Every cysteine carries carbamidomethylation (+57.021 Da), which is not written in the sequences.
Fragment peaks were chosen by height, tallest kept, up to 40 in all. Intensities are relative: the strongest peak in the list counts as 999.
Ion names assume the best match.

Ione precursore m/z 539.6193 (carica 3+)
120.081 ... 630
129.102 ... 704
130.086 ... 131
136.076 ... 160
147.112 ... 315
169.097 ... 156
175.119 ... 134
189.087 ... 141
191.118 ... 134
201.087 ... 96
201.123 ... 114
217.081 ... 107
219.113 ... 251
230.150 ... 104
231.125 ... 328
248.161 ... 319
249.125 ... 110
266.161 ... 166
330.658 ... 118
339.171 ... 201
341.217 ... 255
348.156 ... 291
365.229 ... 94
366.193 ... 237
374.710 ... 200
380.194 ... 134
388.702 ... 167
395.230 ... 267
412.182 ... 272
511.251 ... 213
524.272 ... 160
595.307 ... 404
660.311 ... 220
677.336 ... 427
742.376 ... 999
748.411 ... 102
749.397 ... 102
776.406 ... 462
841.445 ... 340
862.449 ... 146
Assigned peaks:
  120.081 F immonium
  129.102 y1-H2O
  130.086 y1-NH3
  147.112 y1
  169.097 int PA
  191.118 int FA-CO
  201.087 int AE
  219.113 int FA
  230.150 y2-H2O
  248.161 y2
  249.125 int FT
  266.161 b2
  330.658 b6-NH3++
  339.171 b6++
  348.156 int FAE
  380.194 b7-NH3++
  388.702 b7++
  395.230 y3
  412.182 int PAEN
  511.251 int PAENV
  524.272 y4
  595.307 y5
  660.311 b6-NH3
  677.336 b6
  742.376 y6
  748.411 a7
  776.406 b7
  841.445 y7
Match: KHPAENVVFAEFTK
Confidence: confident
Formula: C75H113N19O21; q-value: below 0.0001; Precursor neutral mass: 1615.836 Da; Order not shown by the fragments: K1-H2, P3-N6

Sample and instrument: Organism of origin: Dreissena polymorpha. The peptides come from proteins digested with trypsin. Mass spectrometer used: Q Exactive.